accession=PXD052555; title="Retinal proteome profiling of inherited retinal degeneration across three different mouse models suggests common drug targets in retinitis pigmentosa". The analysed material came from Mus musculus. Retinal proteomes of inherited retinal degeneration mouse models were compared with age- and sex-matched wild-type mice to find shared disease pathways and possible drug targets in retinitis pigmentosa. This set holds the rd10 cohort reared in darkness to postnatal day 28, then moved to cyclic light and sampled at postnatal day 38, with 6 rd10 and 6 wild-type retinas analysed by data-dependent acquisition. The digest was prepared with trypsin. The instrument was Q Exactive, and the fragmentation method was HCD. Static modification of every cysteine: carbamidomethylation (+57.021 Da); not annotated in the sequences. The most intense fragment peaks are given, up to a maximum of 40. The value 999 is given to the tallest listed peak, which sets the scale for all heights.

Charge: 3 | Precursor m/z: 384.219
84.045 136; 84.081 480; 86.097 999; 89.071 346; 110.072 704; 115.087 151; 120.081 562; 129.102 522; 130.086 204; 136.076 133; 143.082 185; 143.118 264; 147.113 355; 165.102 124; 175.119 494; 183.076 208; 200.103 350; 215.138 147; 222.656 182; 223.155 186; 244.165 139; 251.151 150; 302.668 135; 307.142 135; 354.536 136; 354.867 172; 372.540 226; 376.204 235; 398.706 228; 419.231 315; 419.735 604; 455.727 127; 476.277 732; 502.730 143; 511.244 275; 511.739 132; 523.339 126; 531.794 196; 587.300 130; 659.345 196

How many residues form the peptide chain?
It contains 9 residues.

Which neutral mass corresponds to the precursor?
It is 1149.635 Da, since (m/z − 1.00728) × 3 gives that value.

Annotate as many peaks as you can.
175.119 [y1 +R]; 222.656 [y3^2+ +LR]; 419.735 [y6^2+ +HQE]; 476.277 [y7^2+ +L]; 200.103 [b2 +AQ]; 531.794 [y8-NH3^2+]; 183.076 [b2-NH3]; 84.045 [immonium E-H2O]; 86.097 [immonium L/I]; 110.072 [immonium H]

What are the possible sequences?
AQLHQELRR (0.98)

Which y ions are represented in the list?
y1, y3, y6 and y7.

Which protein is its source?
Rootletin (Crocc, Q8CJ40), residues 1987 to 1995; number of other genes with the same peptide: 1.

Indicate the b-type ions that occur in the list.
b2.